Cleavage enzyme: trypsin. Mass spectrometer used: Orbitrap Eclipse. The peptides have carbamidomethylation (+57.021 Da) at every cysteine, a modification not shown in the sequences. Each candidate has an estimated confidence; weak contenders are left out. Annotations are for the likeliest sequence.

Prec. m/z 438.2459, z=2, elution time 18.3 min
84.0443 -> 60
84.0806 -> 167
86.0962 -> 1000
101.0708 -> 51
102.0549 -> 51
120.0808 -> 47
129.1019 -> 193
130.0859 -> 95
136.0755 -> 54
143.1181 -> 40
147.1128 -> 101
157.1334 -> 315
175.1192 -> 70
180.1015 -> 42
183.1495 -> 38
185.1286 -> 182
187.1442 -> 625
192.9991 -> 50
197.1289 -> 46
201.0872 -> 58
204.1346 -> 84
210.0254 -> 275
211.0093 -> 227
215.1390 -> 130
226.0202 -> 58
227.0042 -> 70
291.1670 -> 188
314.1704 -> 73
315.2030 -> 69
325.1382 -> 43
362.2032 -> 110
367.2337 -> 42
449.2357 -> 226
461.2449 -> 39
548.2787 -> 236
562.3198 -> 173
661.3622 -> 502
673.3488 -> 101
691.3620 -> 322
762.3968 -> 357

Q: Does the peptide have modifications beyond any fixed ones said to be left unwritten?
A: None.

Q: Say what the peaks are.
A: immonium E-H2O = 84.04 | immonium K-NH3 = 84.08 | immonium L/I = 86.10 | immonium E = 102.05 | y1-H2O = 129.10 | y1-NH3 = 130.09 | y1 = 147.11 | a2 = 157.13 | b2 = 185.13 | AE internal = 201.09 | y2 = 204.13 | y3 = 291.17 | b3 = 314.17 | y4 = 362.20 | y5 = 449.24 | y6 = 562.32 | y7-H2O = 673.35 | y7 = 691.36 | y8 = 762.40

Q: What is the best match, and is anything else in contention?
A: IAELSASGK
Confidence: 99%
Alternative assignments: none in contention

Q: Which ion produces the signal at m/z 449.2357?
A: m/z 449.2357 is assigned as y5, that is, the last 5 residues (SASGK), charge 1+.

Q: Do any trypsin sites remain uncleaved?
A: None.

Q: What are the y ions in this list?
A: y1, y2, y3, y4, y5, y6, y7 and y8.